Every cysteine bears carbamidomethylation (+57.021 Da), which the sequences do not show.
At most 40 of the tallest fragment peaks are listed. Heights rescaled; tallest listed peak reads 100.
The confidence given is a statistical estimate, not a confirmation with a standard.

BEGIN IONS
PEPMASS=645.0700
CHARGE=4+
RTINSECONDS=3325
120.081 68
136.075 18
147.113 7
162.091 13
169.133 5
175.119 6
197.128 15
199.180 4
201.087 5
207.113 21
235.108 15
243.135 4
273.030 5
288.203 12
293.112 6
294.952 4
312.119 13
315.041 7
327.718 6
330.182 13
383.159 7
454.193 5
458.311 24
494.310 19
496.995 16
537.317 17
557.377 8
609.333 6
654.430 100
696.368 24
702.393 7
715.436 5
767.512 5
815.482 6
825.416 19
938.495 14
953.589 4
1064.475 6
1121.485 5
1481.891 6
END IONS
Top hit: FSLLSQHDISFYEALESDPLHK at M+1 75%; or FSLLSQ[+0.9840]HDISFYEALESDPLHK 10%
Protein: 2',5'-phosphodiesterase 12 (PDE12, Q6L8Q7)
Location: 391-412
Neutral mass: 2576.251 Da (M+1 peak)
Peak identities, assuming the first:
  120.081 Imm-F
  696.368 y6
  207.113 a2
  494.310 y4
  825.416 y7
  136.075 Imm-Y
  235.108 b2
  938.495 y8
  330.182 b3-H2O
  147.113 y1
  609.333 y5
  293.112 internal YE
  201.087 internal EA
  243.135 internal LE

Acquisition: Species: Homo sapiens. Digestion: trypsin. The spectra were recorded with HCD fragmentation.